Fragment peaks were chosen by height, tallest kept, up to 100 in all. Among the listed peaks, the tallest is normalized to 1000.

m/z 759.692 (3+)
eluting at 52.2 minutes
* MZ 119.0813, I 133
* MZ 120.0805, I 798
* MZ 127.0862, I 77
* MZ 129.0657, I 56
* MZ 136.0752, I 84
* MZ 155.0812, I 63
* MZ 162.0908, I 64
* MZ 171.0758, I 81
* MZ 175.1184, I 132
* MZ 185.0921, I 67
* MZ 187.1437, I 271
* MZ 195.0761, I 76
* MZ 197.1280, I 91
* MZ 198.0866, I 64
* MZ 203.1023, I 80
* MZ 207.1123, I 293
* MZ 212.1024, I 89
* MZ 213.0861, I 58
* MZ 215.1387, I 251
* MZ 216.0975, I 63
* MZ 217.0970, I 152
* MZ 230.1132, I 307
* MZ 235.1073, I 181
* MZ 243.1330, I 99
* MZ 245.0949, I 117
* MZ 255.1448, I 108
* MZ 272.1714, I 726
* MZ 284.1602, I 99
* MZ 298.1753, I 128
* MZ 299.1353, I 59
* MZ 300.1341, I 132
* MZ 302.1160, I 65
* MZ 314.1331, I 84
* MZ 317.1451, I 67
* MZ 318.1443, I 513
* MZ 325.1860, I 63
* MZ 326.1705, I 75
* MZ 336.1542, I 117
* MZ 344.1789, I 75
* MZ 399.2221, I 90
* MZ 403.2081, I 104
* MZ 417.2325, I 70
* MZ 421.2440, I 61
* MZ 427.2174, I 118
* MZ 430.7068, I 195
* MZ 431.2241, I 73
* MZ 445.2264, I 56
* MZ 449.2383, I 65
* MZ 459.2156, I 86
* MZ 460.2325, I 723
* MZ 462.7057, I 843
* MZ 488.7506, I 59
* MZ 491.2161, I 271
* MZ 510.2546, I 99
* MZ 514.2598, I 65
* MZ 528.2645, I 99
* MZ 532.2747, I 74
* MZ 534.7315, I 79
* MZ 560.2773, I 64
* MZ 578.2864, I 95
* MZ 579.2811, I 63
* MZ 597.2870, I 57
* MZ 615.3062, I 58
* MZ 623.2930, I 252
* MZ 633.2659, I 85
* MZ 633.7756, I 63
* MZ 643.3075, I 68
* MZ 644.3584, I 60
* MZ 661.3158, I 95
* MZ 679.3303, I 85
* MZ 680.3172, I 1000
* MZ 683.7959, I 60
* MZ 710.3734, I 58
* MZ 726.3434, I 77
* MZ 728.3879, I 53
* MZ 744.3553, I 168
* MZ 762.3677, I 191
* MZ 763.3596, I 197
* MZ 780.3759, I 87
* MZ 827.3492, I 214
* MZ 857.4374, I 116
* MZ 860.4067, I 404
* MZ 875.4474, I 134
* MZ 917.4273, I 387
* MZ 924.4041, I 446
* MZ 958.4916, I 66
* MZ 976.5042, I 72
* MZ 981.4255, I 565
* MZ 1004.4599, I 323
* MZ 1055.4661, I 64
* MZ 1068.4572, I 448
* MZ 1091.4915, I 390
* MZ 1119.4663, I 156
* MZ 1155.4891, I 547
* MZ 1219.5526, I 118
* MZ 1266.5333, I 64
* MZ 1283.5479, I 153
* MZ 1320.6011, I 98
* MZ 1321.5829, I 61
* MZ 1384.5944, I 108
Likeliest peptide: FSTLETTLTQSSGPM(ox)GYGMPR
Confidence in the match: 99%
Elemental formula: C97H153N25O34S2; Calculated mass: 2276.0453 Da; Matched intensity: 82%; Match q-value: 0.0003; Observed mass: 2276.054 Da
Peak identities: {"y6": 680.3172, "y8^2": 462.7057, "imm F": 120.0805, "y2": 272.1714, "y4": 460.2325, "y9": 981.4255, "y11": 1155.4891, "b3-H2O": 318.1443, "y10": 1068.4572, "y8": 924.4041, "y8-CH4SO": 860.4067, "y11-CH4SO": 1091.4915, "y9-CH4SO": 917.4273, "y10-CH4SO": 1004.4599, "int. TQ": 230.1132, "a2": 207.1123, "y9^2": 491.2161, "int. TL-CO": 187.1437, "y5": 623.2930, "int. TL": 215.1387, "y7": 827.3492, "y8-CH4SO^2": 430.7068, "b7-H2O": 762.3677, "b2": 235.1073, "y12": 1283.5479, "b2-H2O": 217.0970, "b8-H2O": 875.4474, "y1": 175.1184, "y12-CH4SO": 1219.5526, "int. PM(ox)": 245.0949, "b3": 336.1542, "y2-NH3": 255.1448, "y13": 1384.5944, "y3": 403.2081, "int. LE": 243.1330, "y13-CH4SO": 1320.6011, "b5": 578.2864, "b6-H2O": 661.3158, "int. TL-H2O": 197.1280, "int. TQ-H2O": 212.1024, "b7": 780.3759, "y9-CH4SO^2": 459.2156, "b6": 679.3303, "y12-H2O^2": 633.2659, "imm Y": 136.0752, "int. TT": 203.1023, "y10^2": 534.7315, "int. GP-CO": 127.0862, "int. TLE": 344.1789, "int. TLE-H2O": 326.1705, "b4-H2O": 431.2241, "b9-H2O": 976.5042, "int. TTLT": 417.2325, "int. TT-H2O": 185.0921, "int. TQS": 317.1451, "b4": 449.2383, "int. GPM(ox)": 302.1160, "int. QS-H2O": 198.0866, "int. QS": 216.0975, "int. GP": 155.0812, "a4": 421.2440, "y13-H2O^2": 683.7959, "int. TQS-H2O": 299.1353, "int. TLET": 445.2264}

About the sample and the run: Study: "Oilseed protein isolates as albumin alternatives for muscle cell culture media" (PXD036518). Experimental condition: organism: Brassica napus; material: rapeseed protein isolate; extract: alkaline extraction, acid precipitation, soluble at pH 7.2, ultrafiltration 3 kDa. Protein digestion was performed with trypsin. Acquisition: HCD on Orbitrap Exploris 480.